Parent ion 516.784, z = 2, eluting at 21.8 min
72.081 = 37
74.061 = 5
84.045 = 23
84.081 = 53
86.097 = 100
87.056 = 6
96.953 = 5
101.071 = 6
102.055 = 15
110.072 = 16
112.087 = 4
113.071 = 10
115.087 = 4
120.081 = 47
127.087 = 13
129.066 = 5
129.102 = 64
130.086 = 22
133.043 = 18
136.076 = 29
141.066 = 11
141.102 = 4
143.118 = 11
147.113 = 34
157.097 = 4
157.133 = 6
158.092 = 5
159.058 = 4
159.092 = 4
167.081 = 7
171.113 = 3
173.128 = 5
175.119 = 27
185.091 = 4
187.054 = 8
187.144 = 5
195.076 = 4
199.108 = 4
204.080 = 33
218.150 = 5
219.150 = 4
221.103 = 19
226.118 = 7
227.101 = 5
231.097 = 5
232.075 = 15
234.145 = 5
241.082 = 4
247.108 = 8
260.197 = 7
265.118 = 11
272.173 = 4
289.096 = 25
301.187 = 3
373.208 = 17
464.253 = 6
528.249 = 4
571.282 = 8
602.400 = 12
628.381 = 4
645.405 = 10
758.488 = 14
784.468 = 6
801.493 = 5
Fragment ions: y1 (175.119), y5 (645.405), y7 (801.493), b2 (232.075), b3 (289.096), y1-NH3 (158.092), y5-NH3 (628.381), y7-NH3 (784.468), a1 (133.043), a2 (204.080), immonium V (72.081), immonium L/I (86.097), immonium R-NH3 (112.087)
Peptide: C(+57.02)AGVSVLK(+43.01)R, 0.30
Measured neutral mass: 1031.553 Da

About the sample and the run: The peptides result from digestion with trypsin. Fragmentation = HCD.